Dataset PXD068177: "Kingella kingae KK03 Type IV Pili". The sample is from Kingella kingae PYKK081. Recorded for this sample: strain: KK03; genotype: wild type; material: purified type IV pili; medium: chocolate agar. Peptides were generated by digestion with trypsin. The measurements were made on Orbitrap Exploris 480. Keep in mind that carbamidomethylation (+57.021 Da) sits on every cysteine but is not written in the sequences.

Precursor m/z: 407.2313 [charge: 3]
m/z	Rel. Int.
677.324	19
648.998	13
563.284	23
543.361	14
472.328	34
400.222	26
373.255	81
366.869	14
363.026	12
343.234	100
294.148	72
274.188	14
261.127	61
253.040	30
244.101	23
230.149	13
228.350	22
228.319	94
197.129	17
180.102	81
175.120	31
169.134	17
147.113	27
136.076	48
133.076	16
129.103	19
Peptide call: KGDVYNAVVVR (high)
Mods: none
Calculated monoisotopic mass: 1218.6721 Da
Mass error: -0.0 ppm
Bond coverage: 7 of 10
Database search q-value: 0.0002
Species: Kingella kingae
Observed mass: 1218.672 Da
Interpreted peaks:
ion	m/z
imm Y	136.08
y1	175.12
y2	274.19
y3	373.26
b4	400.22
y4	472.33
y5	543.36
b5	563.28
b6	677.32